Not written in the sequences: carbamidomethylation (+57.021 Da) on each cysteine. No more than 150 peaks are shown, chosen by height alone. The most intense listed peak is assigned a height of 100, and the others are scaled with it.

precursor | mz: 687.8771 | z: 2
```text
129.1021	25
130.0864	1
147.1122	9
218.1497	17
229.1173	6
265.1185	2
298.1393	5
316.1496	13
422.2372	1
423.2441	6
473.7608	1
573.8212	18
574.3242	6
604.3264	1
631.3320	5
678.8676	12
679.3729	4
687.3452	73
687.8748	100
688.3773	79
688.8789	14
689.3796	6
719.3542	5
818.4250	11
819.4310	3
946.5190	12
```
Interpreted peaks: 147.1122 y(1), 218.1497 y(2), 604.3264 y(5), 719.3542 y(6), 818.4250 y(7), 946.5190 y(8), 473.7608 y(8)^2, 573.8212 y(10)^2, 631.3320 y(11)^2, 229.1173 b(2), 316.1496 b(3), 129.1021 y(1)-H2O, 130.0864 y(1)-NH3, 298.1393 b(3)-H2O, 678.8676 prec-H2O^2, 687.8748 prec^2, 574.3242 y(10)^2 isotope, 679.3729 prec-H2O^2 isotope, 688.3773 prec^2 isotope, 688.8789 prec^2 2nd isotope, 689.3796 prec^2 3rd isotope, 819.4310 y(7) isotope
Suggested sequence: LDSIKVDEKEAK (confidence 0.99)
Theoretical neutral mass: 1373.7402 Da
Explained intensity: 81%
Cleavages seen: 9 of 11
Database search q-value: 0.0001
Protein: Inositol-1-monophosphatase (suhB, Q88PL2)
Precursor neutral mass: 1373.740 Da

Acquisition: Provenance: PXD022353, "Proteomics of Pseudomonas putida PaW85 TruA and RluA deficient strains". The sample is from Pseudomonas putida KT2440. Sample details: strain: PaW85 (KT2440 isogenic); material: whole cells; genotype: wild type; medium: M9 glucose + casamino acids; time: mid-log phase. The sample was digested using trypsin. These spectra were measured on LTQ Orbitrap XL.